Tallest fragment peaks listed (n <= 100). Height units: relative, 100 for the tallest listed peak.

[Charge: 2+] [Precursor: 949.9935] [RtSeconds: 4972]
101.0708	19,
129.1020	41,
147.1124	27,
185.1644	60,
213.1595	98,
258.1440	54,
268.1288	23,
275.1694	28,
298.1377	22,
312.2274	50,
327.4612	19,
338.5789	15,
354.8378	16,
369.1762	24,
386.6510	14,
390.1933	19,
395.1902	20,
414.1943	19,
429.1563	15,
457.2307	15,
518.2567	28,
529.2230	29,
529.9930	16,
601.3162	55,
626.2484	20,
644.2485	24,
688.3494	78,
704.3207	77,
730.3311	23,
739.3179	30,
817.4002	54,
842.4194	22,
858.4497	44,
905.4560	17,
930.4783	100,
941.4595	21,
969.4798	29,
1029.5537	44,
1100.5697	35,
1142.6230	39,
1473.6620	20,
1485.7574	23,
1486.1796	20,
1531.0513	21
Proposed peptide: [Formyl]-KEQDDLLVLLADQDQK [0.45] / K[Formyl]EQDDLLVLLADQDQK [0.45]
Ions assigned (best match): 101.0708 (Q immonium), 129.1020 (a1), 147.1124 (y1), 185.1644 (internal LV-CO), 213.1595 (internal LV), 258.1440 (a2), 268.1288 (b2-H2O), 275.1694 (y2), 390.1933 (y3), 414.1943 (b3), 457.2307 (y8-NH3++), 518.2567 (y4), 529.2230 (b4), 626.2484 (b5-H2O), 644.2485 (b5), 704.3207 (y6), 739.3179 (b6-H2O), 817.4002 (y7), 930.4783 (y8), 941.4595 (precursor-NH3++), 969.4798 (b8), 1029.5537 (y9), 1142.6230 (y10), 1485.7574 (y13)

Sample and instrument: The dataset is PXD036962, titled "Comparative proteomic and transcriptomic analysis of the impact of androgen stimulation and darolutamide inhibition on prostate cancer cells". Species sampled: Homo sapiens. Sample conditions: strain: VCaP; material: prostate cancer cell line. Proteolysis: trypsin. The instrument in this experiment was Q Exactive Plus; ions were fragmented by HCD.